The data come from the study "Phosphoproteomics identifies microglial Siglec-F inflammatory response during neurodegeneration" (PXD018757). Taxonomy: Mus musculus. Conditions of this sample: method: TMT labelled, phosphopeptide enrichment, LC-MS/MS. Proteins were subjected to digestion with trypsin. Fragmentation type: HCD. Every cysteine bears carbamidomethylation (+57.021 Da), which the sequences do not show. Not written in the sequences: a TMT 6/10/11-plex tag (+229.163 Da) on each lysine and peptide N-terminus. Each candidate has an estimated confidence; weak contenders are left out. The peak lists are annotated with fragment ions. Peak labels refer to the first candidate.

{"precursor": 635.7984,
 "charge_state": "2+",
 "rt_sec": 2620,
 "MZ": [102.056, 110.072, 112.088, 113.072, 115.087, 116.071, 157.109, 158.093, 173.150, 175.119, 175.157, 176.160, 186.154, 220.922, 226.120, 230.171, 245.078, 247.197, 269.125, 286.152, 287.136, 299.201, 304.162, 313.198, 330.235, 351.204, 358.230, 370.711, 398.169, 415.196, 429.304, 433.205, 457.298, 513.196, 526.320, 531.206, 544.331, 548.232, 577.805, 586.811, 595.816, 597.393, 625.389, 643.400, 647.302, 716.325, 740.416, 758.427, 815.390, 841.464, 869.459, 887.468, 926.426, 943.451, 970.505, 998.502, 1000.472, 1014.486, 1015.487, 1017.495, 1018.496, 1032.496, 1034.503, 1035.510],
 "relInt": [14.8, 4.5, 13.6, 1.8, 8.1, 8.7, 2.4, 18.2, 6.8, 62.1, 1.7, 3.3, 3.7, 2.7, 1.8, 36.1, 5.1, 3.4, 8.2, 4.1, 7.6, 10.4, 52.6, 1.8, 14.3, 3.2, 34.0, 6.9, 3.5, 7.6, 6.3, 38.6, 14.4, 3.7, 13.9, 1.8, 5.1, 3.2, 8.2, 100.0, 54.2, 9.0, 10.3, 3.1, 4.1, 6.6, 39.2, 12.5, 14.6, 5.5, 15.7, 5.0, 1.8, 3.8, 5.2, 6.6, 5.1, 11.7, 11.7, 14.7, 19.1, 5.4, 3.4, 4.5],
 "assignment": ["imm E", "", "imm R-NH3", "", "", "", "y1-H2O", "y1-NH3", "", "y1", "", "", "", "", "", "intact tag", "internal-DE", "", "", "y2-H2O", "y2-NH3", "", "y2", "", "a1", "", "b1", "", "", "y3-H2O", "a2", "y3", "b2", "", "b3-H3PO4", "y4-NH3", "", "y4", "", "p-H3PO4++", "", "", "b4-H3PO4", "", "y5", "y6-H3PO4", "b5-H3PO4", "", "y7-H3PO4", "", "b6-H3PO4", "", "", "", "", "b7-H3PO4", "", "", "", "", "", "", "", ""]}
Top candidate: QVS[+79.9663]VDEER (almost certain)
Calculated monoisotopic mass: 1269.5805 Da; Explained intensity: 67%; Bonds covered: 7 of 7; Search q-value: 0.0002; Stretches of unproven order: none